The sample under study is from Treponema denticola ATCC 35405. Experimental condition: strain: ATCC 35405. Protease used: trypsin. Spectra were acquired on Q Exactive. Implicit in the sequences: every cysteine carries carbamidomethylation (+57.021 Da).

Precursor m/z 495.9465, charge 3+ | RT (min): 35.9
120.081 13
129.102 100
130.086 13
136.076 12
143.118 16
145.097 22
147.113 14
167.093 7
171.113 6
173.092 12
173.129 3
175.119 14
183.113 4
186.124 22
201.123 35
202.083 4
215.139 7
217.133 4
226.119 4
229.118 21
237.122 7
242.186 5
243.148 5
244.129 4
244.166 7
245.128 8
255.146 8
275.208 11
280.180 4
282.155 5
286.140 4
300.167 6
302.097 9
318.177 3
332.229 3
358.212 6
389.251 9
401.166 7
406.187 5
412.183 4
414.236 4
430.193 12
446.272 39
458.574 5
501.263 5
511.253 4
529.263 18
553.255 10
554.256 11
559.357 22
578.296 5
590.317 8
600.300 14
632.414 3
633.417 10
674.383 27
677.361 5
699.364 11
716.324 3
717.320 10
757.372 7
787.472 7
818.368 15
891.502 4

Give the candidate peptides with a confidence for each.
AVKDGEVLDLGGGKK
Estimated confidence: 99%

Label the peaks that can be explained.
y1-H2O: 129.10
y1-NH3: 130.09
a2: 143.12
y1: 147.11
b2: 171.11
y2: 275.21
y6²⁺: 280.18
internal-GEV: 286.14
internal-GGGK: 300.17
internal-DGE: 302.10
y3: 332.23
y4: 389.25
internal-DGEV: 401.17
b4: 414.24
internal-KDGE: 430.19
y5: 446.27
y6: 559.36
b6: 600.30
y7: 674.38
b7: 699.36
y8: 787.47

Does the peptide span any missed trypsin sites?
Count: 2. Location: after K3 and K14.

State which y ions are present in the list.
y1, y2, y3, y4, y5, y6, y7 and y8.

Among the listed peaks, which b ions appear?
b2, b4, b6 and b7.